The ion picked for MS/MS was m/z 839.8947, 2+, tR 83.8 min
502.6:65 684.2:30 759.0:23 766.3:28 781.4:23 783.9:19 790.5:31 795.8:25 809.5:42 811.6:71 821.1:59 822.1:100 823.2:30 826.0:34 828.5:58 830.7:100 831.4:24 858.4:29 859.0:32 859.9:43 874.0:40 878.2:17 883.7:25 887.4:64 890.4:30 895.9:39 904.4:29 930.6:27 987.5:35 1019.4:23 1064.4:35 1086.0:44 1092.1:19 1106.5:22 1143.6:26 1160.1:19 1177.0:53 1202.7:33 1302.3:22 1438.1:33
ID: QIDMVDSGMSITPER
Estimated confidence: high
Lower-ranked matches: nothing close
Modifications: none; Chemical formula: C68H115N19O26S2; Share of listed intensity explained: 13%; Protein: ABC transporter substrate-binding protein (Defa_04420, A0ABQ0E5D5); Taxon: Desulfovibrio falkowii; Observed mass: 1677.775 Da; Residues the ladder does not order: Q1-S7, G8-S10, I11-R15
Peaks accounted for: 684.2: b6-H2O | 830.7: precursor-H2O++ | 890.4: y8 | 1064.4: b10

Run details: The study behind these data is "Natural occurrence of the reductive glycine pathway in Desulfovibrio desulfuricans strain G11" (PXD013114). Organism: Desulfovibrio falkowii. Experimental condition: strain: G11 (DSM 7057); material: cells; medium: heterotrophic (acetate/H2/CO2/sulphate); time: late exponential phase. Peptides were generated by digestion with trypsin. Recorded with CID fragmentation (instrument: LTQ Orbitrap). Fragments were measured at unit resolution, so match them within 0.5 m/z.